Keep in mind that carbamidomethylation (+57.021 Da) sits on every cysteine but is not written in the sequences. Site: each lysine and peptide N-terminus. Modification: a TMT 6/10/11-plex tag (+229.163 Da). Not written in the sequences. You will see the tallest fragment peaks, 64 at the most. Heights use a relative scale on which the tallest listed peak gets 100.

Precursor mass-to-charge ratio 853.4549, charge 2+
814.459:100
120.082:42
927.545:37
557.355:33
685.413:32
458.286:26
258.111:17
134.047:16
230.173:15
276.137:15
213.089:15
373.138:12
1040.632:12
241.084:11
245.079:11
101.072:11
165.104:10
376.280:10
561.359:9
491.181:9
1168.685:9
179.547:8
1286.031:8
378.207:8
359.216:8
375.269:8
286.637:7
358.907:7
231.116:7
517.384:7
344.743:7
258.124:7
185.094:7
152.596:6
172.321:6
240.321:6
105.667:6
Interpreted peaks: [(134.047, "y1"), (359.216, "b1"), (458.286, "b2"), (557.355, "b3"), (685.413, "b4"), (814.459, "b5"), (927.545, "b6"), (1040.632, "b7"), (1168.685, "b8"), (245.079, "y2-H2O"), (373.138, "y3-H2O"), (258.111, "QE internal"), (276.137, "QF internal"), (101.072, "imm(Q)"), (120.082, "imm(F)"), (230.173, "cleaved tag")]
Rank 1: EVVQEILQFQED (0.99)
Precursor error: +10.5 ppm
Share of listed intensity explained: 70%
Cleavages seen: 9 of 11
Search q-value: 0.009
Residues the ladder does not order: F9-E11

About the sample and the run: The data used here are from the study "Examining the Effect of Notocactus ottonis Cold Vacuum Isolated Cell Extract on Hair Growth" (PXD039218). Sample details: organism: Mus musculus; material: skin; treatment: vehicle (propylene glycol, ethanol, water); time: 1 week; fraction: 4. The proteins had been digested by trypsin. Fragmentation by HCD; spectra measured on Q Exactive.